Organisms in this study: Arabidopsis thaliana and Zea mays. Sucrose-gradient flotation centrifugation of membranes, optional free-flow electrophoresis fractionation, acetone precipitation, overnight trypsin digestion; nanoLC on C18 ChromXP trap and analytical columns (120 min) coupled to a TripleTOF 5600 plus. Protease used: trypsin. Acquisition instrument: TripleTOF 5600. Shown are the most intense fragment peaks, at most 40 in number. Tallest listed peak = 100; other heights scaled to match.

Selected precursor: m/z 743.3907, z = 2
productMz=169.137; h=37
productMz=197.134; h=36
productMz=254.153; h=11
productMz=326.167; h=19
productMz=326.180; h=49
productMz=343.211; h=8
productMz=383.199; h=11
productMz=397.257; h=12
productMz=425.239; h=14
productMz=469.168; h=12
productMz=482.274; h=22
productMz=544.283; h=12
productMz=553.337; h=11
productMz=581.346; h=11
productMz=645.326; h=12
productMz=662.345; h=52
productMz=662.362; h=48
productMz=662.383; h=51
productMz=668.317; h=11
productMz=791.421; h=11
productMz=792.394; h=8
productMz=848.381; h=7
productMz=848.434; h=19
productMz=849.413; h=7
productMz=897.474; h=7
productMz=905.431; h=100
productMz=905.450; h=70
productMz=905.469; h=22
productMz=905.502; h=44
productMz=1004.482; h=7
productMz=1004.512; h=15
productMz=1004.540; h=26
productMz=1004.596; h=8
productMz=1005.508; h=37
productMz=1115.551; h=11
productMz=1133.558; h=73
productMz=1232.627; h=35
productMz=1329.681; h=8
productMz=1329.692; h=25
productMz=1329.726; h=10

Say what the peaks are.
b3 at 254.153, PVE internal at 326.167, VPVE internal at 425.239, b5 at 482.274, a6 at 553.337, b6 at 581.346, y6-NH3 at 645.326, y6 at 662.362, y7 at 791.421, y8 at 848.434, y9 at 905.450, y10 at 1004.512, y11-H2O at 1115.551, y11 at 1133.558, y12 at 1232.627, y13 at 1329.681

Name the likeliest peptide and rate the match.
#1 GVPVEVGGEPGYAVR | 99%

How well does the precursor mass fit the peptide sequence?
The mass error is +3.0 ppm, as the calculated m/z is 743.3884.